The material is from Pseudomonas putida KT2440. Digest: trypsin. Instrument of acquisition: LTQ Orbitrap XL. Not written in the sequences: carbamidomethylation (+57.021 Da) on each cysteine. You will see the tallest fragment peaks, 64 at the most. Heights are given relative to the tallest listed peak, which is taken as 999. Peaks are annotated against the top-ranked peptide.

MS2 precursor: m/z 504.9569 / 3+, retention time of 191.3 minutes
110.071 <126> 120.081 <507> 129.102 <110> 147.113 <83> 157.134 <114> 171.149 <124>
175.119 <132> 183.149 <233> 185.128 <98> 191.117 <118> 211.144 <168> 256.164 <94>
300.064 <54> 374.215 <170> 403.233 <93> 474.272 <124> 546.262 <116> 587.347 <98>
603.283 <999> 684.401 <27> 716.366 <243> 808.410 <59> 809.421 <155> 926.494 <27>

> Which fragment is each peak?
175.119 y1+, 374.215 y3+, 546.262 y5+, 603.283 y6+, 716.366 y7+, 926.494 y9+, 185.128 b2+, 256.164 b3+, 403.233 b4+, 587.347 b6+, 684.401 b7+, 157.134 a2+, 183.149 internal-PL-CO, 211.144 internal-PL, 120.081 imm F

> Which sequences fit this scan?
- LAAFIAPLIGGDAQR 99%

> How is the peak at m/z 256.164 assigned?
At m/z 256.164: b3+, corresponding to the first 3 residues (LAA), charge 1+.

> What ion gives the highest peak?
The signal at m/z 603.283 is annotated y6+: the last 6 residues (GGDAQR), charge 1+.